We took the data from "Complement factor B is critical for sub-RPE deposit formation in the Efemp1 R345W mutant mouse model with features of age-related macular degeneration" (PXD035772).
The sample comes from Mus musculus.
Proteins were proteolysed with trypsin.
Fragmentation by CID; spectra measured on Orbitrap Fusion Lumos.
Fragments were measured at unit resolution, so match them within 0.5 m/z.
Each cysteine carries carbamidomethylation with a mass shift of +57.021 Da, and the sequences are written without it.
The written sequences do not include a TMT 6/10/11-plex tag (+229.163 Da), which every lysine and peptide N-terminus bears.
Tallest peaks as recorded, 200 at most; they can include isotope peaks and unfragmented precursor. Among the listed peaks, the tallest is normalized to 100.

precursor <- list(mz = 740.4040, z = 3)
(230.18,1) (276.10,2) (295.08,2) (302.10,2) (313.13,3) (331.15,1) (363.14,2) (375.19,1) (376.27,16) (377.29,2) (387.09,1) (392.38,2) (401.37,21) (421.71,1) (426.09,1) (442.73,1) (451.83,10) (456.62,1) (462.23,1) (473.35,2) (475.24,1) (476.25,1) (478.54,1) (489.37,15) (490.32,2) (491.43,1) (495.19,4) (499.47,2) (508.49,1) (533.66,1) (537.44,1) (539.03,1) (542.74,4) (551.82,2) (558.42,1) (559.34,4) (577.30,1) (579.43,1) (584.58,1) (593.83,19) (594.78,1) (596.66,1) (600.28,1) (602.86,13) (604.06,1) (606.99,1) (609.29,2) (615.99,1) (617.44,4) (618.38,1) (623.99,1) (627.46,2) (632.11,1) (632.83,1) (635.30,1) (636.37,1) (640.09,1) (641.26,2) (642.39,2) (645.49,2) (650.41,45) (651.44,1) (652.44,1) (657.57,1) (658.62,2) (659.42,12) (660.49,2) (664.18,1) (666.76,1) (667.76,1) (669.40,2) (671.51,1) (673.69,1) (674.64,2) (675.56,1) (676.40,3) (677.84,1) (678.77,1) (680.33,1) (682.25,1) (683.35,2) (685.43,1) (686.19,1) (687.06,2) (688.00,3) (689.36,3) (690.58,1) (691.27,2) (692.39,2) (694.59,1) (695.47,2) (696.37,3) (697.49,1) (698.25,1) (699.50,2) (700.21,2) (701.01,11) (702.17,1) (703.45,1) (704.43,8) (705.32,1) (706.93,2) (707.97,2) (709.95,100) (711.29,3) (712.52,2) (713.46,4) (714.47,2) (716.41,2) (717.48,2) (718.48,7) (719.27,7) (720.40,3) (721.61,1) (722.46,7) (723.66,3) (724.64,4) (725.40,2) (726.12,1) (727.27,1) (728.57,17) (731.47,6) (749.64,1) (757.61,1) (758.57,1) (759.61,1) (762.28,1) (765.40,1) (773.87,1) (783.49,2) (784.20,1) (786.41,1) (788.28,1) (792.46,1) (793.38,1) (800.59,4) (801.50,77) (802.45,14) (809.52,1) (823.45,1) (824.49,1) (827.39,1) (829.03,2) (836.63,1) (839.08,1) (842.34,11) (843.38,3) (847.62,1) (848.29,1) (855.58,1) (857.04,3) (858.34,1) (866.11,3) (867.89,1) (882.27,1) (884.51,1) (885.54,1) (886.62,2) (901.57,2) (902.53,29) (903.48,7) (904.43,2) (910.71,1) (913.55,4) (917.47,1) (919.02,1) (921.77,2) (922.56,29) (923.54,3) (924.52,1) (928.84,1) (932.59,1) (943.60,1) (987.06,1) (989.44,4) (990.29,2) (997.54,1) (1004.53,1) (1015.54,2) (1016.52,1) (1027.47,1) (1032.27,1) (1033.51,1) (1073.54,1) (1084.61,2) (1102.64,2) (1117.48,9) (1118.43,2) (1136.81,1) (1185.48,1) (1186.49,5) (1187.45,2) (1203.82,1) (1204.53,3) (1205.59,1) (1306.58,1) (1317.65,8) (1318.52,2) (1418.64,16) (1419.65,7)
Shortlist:
* EGPEAEFQSLTPSQIK, firm
Monoisotopic mass: 2218.1887 Da | Precursor mass error: +0.7 ppm | Intensity explained: 67% | Organism: Mus musculus | Stretches of unproven order: E1-A5
Interpreted peaks: {"376.27": "y1", "377.29": "y1 isotope", "401.37": "y5++", "451.83": "y6++", "489.37": "y2", "490.32": "y2 isotope", "551.82": "y8++", "559.34": "b8++", "593.83": "b9-H2O++", "602.86": "b9++", "617.44": "y3", "618.38": "y3 isotope", "650.41": "b10-H2O++", "659.42": "b10++", "689.36": "y10++", "701.01": "b11-H2O++", "704.43": "y4", "705.32": "y4 isotope", "709.95": "b11++", "713.46": "b5", "714.47": "b5 isotope", "783.49": "y5-H2O", "801.50": "y5", "802.45": "y5 isotope", "842.34": "b6", "843.38": "b6 isotope", "857.04": "b14-H2O++", "902.53": "y6", "903.48": "y6 isotope", "913.55": "b15-H2O++", "922.56": "b15++", "989.44": "b7", "990.29": "b7 isotope", "1015.54": "y7", "1016.52": "y7 isotope", "1117.48": "b8", "1118.43": "b8 isotope", "1186.49": "b9-H2O", "1187.45": "b9-H2O isotope", "1204.53": "b9", "1205.59": "b9 isotope", "1317.65": "b10", "1318.52": "b10 isotope", "1418.64": "b11", "1419.65": "b11 isotope"}